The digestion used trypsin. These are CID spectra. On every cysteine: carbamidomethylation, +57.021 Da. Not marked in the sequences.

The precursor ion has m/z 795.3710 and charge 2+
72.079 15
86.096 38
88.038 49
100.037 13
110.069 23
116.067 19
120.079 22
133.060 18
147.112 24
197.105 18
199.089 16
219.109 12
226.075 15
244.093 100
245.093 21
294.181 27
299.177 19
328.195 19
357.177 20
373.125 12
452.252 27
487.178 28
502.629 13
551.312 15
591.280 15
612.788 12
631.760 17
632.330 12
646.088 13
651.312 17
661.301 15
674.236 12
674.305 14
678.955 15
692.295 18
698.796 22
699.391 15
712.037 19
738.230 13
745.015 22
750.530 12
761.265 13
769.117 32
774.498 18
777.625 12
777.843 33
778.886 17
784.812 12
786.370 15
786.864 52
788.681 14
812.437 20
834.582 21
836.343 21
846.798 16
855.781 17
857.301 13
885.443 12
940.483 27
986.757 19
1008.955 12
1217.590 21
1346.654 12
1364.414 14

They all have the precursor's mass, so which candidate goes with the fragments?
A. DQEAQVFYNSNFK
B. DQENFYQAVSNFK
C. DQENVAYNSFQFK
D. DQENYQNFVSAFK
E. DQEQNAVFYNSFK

Option: D; peptide: DQENYQNFVSAFK.

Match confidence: firm
What each peak is: imm V (72.08); a1 (88.04); imm F (120.08); y1 (147.11); b2 (244.09); y2 (294.18); y4 (452.25); b4 (487.18); y5 (551.31); b6-NH3 (761.27); parent-H2O(2+) (786.37); parent-NH3(2+) (786.86); y7 (812.44); y8 (940.48); y10 (1217.59); y11 (1346.65)